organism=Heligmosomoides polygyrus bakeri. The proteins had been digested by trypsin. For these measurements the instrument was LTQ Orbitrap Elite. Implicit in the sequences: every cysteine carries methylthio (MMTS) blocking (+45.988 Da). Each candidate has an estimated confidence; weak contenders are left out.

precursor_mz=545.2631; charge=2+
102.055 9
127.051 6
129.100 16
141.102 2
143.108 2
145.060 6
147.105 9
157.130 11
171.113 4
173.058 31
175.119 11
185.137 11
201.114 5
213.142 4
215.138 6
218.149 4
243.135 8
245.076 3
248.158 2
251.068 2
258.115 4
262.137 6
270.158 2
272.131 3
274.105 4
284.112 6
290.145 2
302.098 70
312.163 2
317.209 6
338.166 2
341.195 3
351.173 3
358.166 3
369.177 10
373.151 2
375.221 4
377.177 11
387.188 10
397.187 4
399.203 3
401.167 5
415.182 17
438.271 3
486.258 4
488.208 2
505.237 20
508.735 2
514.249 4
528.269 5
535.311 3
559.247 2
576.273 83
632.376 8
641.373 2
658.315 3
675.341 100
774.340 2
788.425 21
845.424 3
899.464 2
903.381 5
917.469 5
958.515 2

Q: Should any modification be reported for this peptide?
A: No, nothing to report.

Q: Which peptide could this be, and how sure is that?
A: GDEIVAQSDR
Certainty: very strong
Competing matches: none

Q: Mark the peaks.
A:
* 175.119 = y(1)
* 290.145 = y(2)
* 377.177 = y(3)
* 505.237 = y(4)
* 576.273 = y(5)
* 675.341 = y(6)
* 788.425 = y(7)
* 917.469 = y(8)
* 173.058 = b(2)
* 302.098 = b(3)
* 415.182 = b(4)
* 514.249 = b(5)
* 488.208 = y(4)-NH3
* 559.247 = y(5)-NH3
* 658.315 = y(6)-NH3
* 899.464 = y(8)-H2O
* 145.060 = a(2)
* 274.105 = a(3)
* 387.188 = a(4)
* 486.258 = a(5)
* 171.113 = int(VA)
* 215.138 = int(EI-CO)
* 243.135 = int(EI)
* 245.076 = int(DE)
* 102.055 = immonium E

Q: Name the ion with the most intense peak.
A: Identity of m/z 675.341: y(6) - the last 6 residues (VAQSDR), charge 1+.

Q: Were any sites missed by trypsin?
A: It has none.